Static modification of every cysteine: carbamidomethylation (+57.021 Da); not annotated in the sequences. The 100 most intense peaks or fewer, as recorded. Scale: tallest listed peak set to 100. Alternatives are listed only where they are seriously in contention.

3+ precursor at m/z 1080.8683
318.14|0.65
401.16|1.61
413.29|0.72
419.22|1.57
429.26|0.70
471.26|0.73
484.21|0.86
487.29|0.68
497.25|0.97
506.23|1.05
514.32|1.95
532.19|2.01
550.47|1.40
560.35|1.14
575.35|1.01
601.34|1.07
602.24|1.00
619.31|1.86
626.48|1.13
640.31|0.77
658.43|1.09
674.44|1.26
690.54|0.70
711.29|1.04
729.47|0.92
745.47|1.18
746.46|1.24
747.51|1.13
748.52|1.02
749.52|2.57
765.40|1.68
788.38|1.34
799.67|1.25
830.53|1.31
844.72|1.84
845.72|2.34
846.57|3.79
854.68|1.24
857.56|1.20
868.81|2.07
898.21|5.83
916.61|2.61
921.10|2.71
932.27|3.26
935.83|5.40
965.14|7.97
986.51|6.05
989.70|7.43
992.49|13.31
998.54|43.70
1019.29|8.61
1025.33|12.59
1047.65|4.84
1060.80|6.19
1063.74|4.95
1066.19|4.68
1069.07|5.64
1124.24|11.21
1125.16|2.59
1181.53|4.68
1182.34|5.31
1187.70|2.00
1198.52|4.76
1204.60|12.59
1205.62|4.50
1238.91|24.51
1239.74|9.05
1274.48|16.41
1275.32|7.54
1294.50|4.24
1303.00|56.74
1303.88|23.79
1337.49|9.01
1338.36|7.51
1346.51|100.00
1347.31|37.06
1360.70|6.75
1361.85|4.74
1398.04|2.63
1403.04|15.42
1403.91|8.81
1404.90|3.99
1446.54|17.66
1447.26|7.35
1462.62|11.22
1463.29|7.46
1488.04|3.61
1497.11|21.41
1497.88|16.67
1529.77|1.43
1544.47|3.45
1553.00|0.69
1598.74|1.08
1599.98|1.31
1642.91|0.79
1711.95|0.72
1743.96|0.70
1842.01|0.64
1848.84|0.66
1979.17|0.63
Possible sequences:
#1 TFTSLSGANDVVAHELTHGVTQETANLEYK[Label:13C(6)15N(2)] 0.99
Mass error: +0.1 ppm | Backbone bonds with an ion: 17 of 29 | Protein match: Neutral metalloproteinase (aur, A0A0H3KFC0) | Organism: Staphylococcus aureus | Measured neutral mass: 3239.583 Da | Residues the ladder does not order: T1-F2, N9-D10, E15-T17, G19-V20, T21-E23, T24-L27, Y29-K30
Assigned peaks: y25(2+) at 1346.51, y24(2+) at 1303.00, y28(3+) at 998.54, y22(2+) at 1238.91, y28(2+) at 1497.11, y27(2+) at 1446.54, y23(2+) at 1274.48, y26(2+) at 1403.04, y28-18(3+) at 992.49, y18(2+) at 1025.33, y10 at 1204.60, b28(2+) at 1462.62, y20(2+) at 1124.24, y25-18(2+) at 1337.49, b20(2+) at 1019.29, y17(2+) at 989.70, y12 at 1360.70, b21-18(2+) at 1060.80, y25(3+) at 898.21, y26(3+) at 935.83, b23(2+) at 1198.52, y12 isotope at 1361.85, y10 isotope at 1205.62, y7 at 846.57, y28-18(2+) at 1488.04, y16(2+) at 921.10, b27(2+) at 1398.04, y13(2+) at 749.52, y10-17 at 1187.70

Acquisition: Sample from Staphylococcus aureus subsp. aureus str. Newman. Sample conditions: strain: Newman; material: cells; medium: chemically defined medium without methionine; treatment: methionine addition after methionine deprivation; dose: 10 mM methionine. enzyme=trypsin. Fragments were measured at unit resolution, so match them within 0.5 m/z.